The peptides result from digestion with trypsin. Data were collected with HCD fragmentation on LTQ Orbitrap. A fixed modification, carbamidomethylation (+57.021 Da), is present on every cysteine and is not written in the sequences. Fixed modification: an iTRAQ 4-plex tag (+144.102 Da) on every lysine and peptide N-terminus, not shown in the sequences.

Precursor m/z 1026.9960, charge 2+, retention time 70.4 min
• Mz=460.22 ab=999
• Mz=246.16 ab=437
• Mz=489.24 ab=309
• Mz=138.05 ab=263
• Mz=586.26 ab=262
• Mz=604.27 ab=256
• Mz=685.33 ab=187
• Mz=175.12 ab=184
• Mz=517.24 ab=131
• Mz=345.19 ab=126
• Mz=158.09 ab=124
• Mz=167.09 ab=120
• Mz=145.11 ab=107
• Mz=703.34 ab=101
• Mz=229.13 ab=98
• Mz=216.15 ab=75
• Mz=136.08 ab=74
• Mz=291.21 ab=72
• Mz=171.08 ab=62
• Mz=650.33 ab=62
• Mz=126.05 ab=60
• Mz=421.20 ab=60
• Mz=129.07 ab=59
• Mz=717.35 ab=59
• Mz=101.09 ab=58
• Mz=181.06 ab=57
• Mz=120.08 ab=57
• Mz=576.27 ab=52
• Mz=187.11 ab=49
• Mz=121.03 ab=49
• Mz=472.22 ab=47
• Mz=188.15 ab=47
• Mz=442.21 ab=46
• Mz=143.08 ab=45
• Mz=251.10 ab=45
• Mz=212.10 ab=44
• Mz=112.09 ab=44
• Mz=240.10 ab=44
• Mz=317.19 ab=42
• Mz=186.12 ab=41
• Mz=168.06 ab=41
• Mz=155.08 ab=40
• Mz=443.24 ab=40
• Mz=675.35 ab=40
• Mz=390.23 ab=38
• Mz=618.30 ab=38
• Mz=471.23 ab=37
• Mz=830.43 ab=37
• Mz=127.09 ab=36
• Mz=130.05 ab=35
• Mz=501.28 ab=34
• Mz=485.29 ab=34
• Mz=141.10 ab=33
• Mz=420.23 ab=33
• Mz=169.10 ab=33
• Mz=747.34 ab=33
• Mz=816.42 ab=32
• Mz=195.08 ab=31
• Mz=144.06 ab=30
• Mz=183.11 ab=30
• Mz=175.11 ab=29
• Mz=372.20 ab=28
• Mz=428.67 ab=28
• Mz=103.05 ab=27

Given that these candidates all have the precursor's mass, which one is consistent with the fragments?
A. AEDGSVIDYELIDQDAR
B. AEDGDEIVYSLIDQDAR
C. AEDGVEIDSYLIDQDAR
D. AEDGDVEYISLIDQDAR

A = AEDGSVIDYELIDQDAR. Tally of matched b and y ions: 12 for A, 10 for B, 10 for C and 10 for D.

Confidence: 99%
Assignments: immonium R-NH3 = 112.09 | immonium Y = 136.08 | cleaved tag = 145.11 | y1-NH3 = 158.09 | int(SV-H2O) = 169.10 | y1 = 175.12 | int(SV) = 187.11 | a1 = 188.15 | b1 = 216.15 | y2-NH3 = 229.13 | y2 = 246.16 | a2 = 317.19 | b2 = 345.19 | b3-H2O = 442.21 | b3 = 460.22 | y4-H2O = 471.23 | y4-NH3 = 472.22 | y4 = 489.24 | b4 = 517.24 | a5 = 576.27 | b5-H2O = 586.26 | b5 = 604.27 | a6 = 675.35 | b6-H2O = 685.33 | b6 = 703.34 | y6 = 717.35 | b7 = 816.42 | y7 = 830.43